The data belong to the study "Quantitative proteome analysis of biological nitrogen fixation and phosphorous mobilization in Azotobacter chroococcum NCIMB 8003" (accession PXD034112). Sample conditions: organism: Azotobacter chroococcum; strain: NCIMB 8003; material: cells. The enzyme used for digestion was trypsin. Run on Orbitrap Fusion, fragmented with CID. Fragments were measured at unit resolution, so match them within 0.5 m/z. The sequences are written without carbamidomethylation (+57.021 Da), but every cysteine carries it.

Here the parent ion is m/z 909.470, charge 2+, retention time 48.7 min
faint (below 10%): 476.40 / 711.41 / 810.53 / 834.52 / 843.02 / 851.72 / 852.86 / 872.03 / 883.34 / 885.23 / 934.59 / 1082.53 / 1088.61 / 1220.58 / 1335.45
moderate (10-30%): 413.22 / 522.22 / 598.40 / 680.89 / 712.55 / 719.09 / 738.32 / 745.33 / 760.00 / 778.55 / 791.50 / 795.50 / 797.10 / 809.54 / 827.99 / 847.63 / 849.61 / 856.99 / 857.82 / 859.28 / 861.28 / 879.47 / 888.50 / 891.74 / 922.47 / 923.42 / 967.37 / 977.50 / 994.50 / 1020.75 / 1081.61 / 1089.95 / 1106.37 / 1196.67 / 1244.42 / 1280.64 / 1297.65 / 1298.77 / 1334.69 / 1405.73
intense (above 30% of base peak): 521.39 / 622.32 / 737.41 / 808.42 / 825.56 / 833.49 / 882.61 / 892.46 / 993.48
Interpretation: AEVLANNLANADTPNYK 50%; else AEVLANNIANADTPNYK 50%
Measured neutral mass: 1816.925 Da
Fragment annotation (first sequence): {"b4": 413.22, "y4": 521.39, "y4 iso1": 522.22, "b6": 598.40, "y5": 622.32, "y6": 737.41, "y6 iso1": 738.32, "y14^2": 760.00, "y7": 808.42, "b8": 825.56, "b9-NH3": 879.47, "y8": 922.47, "y8 iso1": 923.42, "y9": 993.48, "y9 iso1": 994.50, "b11": 1081.61, "b11 iso1": 1082.53, "y10-H2O": 1088.61, "b12": 1196.67, "y11": 1220.58, "b13-NH3": 1280.64, "b13": 1297.65, "b13 iso1": 1298.77, "y12": 1334.69, "y13": 1405.73}